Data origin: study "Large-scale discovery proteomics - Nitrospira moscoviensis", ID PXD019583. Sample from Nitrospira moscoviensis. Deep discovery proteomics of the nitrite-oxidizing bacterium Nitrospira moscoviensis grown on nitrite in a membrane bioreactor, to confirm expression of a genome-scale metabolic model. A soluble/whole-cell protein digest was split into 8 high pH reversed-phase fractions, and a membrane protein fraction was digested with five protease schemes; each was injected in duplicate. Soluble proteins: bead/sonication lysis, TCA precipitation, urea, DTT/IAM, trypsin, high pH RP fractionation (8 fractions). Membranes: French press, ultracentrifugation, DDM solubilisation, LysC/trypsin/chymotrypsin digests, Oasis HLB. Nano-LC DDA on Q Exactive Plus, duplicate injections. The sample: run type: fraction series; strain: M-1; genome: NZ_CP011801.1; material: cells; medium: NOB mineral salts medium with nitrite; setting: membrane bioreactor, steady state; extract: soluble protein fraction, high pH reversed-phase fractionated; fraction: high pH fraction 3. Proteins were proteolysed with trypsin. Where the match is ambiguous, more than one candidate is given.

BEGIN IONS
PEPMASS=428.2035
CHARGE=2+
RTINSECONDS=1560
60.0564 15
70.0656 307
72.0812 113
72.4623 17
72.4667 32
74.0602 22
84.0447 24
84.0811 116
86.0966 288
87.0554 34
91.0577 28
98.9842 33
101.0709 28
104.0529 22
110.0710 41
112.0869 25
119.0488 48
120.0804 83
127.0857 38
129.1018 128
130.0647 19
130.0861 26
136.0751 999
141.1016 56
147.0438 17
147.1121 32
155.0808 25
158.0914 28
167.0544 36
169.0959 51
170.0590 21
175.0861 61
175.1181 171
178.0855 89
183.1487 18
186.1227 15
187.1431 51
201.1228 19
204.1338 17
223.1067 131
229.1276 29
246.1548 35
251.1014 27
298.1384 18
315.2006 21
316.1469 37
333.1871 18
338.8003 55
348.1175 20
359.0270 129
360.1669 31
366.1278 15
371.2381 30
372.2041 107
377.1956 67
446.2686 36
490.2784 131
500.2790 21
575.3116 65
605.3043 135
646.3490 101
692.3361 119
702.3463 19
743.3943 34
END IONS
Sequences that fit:
1. YSDLMAR, secure, 99%
Calculated monoisotopic mass: 854.3956 Da | Mass error: -3.7 ppm | Matched intensity: 50% | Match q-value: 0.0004 | Source protein: Lipopolysaccharide core biosynthesis glycosyltransferase KdtX (kdtX, A0A0K2GG56) | Location: 180-186 | Neutral mass: 854.392 Da
Marked peaks:
- 86.0966: Imm-L/I
- 104.0529: Imm-M
- 112.0869: Imm-R-NH3
- 136.0751: Imm-Y
- 158.0914: y1-NH3
- 175.1181: y1
- 223.1067: a2
- 229.1276: y2-NH3
- 246.1548: y2
- 251.1014: b2
- 298.1384: internal SDL-H2O
- 316.1469: internal SDL
- 348.1175: b3-H2O
- 360.1669: y3-NH3
- 366.1278: b3
- 377.1956: y3
- 490.2784: y4
- 605.3043: y5
- 692.3361: y6